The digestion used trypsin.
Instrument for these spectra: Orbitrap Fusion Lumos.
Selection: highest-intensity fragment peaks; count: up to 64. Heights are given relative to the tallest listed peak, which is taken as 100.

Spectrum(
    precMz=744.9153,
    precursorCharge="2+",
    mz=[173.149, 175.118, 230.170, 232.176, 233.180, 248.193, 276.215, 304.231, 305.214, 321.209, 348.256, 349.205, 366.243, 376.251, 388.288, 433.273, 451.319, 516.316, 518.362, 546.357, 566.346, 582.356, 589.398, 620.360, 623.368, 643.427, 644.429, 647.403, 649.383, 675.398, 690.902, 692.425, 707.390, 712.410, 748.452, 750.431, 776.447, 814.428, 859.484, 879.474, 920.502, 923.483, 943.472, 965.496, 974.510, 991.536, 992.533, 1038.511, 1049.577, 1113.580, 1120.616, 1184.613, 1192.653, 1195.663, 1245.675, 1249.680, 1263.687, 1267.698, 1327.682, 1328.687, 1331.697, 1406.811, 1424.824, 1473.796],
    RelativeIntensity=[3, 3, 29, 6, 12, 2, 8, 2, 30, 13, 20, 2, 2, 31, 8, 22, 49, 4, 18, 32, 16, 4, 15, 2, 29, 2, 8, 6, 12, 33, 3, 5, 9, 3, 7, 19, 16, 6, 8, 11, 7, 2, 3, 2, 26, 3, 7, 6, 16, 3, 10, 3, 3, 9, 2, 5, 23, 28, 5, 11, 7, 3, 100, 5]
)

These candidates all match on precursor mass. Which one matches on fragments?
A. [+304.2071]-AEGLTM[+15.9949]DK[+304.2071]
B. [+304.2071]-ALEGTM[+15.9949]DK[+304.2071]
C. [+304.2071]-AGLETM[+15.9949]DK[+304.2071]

C, sequence [+304.2071]-AGLETM[+15.9949]DK[+304.2071].

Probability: 0.99
What each peak is:
* 451.32 = y1
* 566.35 = y2
* 814.43 = y4
* 943.47 = y5
* 1113.58 = y7
* 376.25 = b1
* 433.27 = b2
* 546.36 = b3
* 675.40 = b4
* 776.45 = b5
* 923.48 = b6
* 1038.51 = b7
* 649.38 = y3-CH4SO
* 750.43 = y4-CH4SO
* 879.47 = y5-CH4SO
* 1049.58 = y7-CH4SO
* 859.48 = b6-CH4SO
* 974.51 = b7-CH4SO
* 348.26 = a1
* 518.36 = a3
* 647.40 = a4
* 748.45 = a5
* 305.21 = tag ion